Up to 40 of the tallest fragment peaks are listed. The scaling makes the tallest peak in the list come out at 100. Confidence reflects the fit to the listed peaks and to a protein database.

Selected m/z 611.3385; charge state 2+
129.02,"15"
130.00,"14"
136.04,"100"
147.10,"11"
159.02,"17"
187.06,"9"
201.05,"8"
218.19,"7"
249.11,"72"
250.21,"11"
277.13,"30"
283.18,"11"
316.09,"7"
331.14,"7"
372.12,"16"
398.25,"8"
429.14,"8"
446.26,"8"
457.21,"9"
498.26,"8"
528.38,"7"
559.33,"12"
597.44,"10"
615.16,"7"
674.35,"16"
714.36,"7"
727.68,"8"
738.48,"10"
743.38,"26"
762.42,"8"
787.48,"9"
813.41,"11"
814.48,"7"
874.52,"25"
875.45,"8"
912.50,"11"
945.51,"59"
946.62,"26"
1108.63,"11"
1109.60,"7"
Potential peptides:
1. LYASLDLDLAK [0.99]
PTMs: none
Monoisotopic mass: 1220.6653 Da
Backbone bonds with an ion: 10 of 10
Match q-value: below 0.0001
Source protein: Rapamycin-insensitive companion of mTOR (Rictor, Q6QI06)
Residues: 587-597
Species: Mus musculus
Stretches of unproven order: none
Ions assigned: 147.10 -> y1; 218.19 -> y2; 331.14 -> y3; 446.26 -> y4; 559.33 -> y5; 674.35 -> y6; 787.48 -> y7; 874.52 -> y8; 945.51 -> y9; 1108.63 -> y10; 277.13 -> b2; 129.02 -> y1-18; 201.05 -> y2-17; 249.11 -> a2; 136.04 -> imm Y; 875.45 -> y8 isotope; 946.62 -> y9 isotope; 1109.60 -> y10 isotope

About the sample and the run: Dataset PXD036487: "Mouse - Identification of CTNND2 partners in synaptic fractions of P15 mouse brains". Species: Mus musculus. The study seeks binding partners of the synaptic protein CTNND2 (delta-catenin) in developing synapses. Synaptic membrane fractions from postnatal day 15 mouse brains were immunoprecipitated with an anti-CTNND2 antibody or control rabbit IgG, and the bound proteins were identified by LC-MS/MS. Sample conditions: strain: Swiss; material: brain synaptic membrane fraction; time: postnatal day 15. The protein sample was treated with trypsin for digestion. Spectra from Orbitrap Fusion, fragmentation method HCD. Expect fragment mass errors of up to 0.5 m/z.